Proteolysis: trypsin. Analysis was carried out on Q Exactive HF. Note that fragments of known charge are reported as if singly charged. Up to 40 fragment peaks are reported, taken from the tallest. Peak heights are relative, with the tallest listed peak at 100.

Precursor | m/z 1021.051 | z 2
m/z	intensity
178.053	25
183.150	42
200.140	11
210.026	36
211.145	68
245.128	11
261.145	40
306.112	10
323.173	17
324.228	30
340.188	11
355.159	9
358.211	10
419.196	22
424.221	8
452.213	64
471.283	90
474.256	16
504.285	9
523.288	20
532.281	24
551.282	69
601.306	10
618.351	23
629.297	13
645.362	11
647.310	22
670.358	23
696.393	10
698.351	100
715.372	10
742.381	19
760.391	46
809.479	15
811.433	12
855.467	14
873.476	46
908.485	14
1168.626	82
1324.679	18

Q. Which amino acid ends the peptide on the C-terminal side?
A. It is glutamate (E).

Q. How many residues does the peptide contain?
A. Length: 18 residues.

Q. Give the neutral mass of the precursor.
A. 2040.087 Da, the result of (m/z minus 1.00728) times 2.

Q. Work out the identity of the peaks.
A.
- y2, 261.145
- y4, 471.283
- y5, 618.351
- y10, 1168.626
- b4, 419.196
- b5, 532.281
- b6, 645.362
- b7, 760.391
- b8, 873.476
- b12, 1324.679
- b7-CH4SO, 696.393
- b7-H2O, 742.381
- b8-CH4SO, 809.479
- b8-H2O, 855.467
- a5, 504.285
- int. TGM(ox), 306.112
- int. PPQ, 323.173
- int. PLL, 324.228
- int. PQE, 355.159
- int. FPL, 358.211
- int. PPQE, 452.213
- int. PPQEV, 551.282
- int. PPQEVF, 698.351

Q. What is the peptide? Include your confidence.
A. ITGM(ox)ILDLPPQEVFPLLE, probability 99%

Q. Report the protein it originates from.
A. Polyadenylate-binding protein, cytoplasmic and nuclear (PAB1, P04147, Saccharomyces cerevisiae), residues 530 to 547.